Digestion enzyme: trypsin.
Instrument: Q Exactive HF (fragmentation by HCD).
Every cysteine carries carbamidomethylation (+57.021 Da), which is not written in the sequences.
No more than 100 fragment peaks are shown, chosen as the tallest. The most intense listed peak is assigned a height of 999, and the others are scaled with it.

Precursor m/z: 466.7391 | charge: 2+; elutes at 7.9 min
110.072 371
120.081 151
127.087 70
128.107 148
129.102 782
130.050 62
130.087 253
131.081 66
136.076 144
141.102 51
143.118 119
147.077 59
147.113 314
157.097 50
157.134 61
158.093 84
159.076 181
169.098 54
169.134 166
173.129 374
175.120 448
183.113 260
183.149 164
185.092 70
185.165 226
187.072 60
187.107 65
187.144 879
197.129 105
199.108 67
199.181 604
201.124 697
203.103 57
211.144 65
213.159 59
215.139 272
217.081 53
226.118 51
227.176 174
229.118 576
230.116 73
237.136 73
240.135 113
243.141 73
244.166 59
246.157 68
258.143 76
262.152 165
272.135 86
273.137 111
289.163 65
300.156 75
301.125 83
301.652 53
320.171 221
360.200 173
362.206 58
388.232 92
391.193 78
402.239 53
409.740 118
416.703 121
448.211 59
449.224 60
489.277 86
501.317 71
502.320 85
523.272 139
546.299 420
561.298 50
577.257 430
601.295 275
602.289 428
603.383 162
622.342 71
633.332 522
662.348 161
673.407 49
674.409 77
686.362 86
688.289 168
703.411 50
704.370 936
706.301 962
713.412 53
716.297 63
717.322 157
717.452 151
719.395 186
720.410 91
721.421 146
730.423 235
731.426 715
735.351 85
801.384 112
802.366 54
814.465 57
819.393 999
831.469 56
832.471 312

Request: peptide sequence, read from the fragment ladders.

The uncharged mass of the precursor at m/z 466.7391 (2+) is 931.464 Da.

y fragments, read from the C-terminus, starting with one water and one proton (19.018):
y1 175.120: +156.102 = R
y2 289.163: +114.043 = N
y4 489.277: +200.114 = tentatively L/I + S, or T + V, order unknown
y5 546.299: +57.022 = G
y6 633.332: +87.033 = S
y7 704.370: +71.038 = A
y8 819.393: +115.023 = D
End of the y ladder to MH+: 113.08 = L/I

Reading the b ions from the N-terminus, with a proton (1.007) as the start:
b2 229.118: +228.111 = tentatively D + L/I, or E + V, or M + P, order unknown
b3 300.156: +71.038 = A

Together the steps give LDASG[200.114]NR, with each open stretch written as its mass. I and L are not distinguished.

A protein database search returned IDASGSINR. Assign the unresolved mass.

200.114 = SI (calculated 200.116)
The peptide's calculated mass is 931.472 Da.

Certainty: 90%
What each peak is:
y1-NH3	158.09
y1	175.12
a2	201.12
b2	229.12
internal GSI-H2O	240.14
internal GSI	258.14
y2-NH3	272.14
y2	289.16
b3	300.16
y4	489.28
y5	546.30
y6	633.33
y7-H2O	686.36
y7	704.37
y8-H2O	801.38
y8-NH3	802.37
y8	819.39